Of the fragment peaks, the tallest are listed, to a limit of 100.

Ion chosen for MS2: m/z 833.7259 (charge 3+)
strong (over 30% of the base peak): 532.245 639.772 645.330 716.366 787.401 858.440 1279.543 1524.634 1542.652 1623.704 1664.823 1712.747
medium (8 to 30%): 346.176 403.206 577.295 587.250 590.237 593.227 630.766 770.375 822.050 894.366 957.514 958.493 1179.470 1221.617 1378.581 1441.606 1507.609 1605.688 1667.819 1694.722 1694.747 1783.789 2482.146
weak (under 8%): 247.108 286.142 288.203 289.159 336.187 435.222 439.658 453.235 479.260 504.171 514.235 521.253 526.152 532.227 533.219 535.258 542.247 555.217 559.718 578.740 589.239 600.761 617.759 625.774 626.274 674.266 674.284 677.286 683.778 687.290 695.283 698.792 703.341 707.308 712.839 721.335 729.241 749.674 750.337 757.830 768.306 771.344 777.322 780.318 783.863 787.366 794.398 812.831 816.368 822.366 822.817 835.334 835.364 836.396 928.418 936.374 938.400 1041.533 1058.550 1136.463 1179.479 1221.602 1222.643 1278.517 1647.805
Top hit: GIDGPM[Oxidation]SGYNGNVYTVAAALENNR (prob. 99%)
Modified residues: oxidation on M6 | Calculated mass: 2498.1496 Da | Precursor mass error: +2.5 ppm | Intensity explained: 63% | Bonds covered: 15 of 23 | Protein's organism: Akkermansia muciniphila | Measured neutral mass: 2498.156 Da
Annotation: 286.142 [b3], 289.159 [y2], 403.206 [y3], 435.222 [internal YTVA], 479.260 [y9 2+], 514.235 [y4-H2O], 532.245 [y4], 587.250 [b6], 645.330 [y5], 674.284 [b7], 716.366 [y6], 770.375 [y7-NH3], 787.401 [y7], 794.398 [y15-H2O 2+], 858.440 [y8], 894.366 [b9], 957.514 [y9], 1041.533 [y10-NH3], 1058.550 [y10], 1179.470 [b12], 1221.617 [y11], 1278.517 [b13], 1441.606 [b14], 1524.634 [b15-H2O], 1542.652 [b15], 1623.704 [b16-H2O], 1694.747 [b17-H2O], 1712.747 [b17], 1783.789 [b18]

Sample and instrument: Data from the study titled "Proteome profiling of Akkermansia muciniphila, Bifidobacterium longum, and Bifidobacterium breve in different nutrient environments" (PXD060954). The material is from Akkermansia muciniphila ATCC BAA-835. The sample: strain: ATCC BAA-835; treatment: monoculture; medium: BHI base medium; material: cell pellet; time: 24 h. Peptides were generated by digestion with trypsin. The experiment used timsTOF Pro as its mass spectrometer.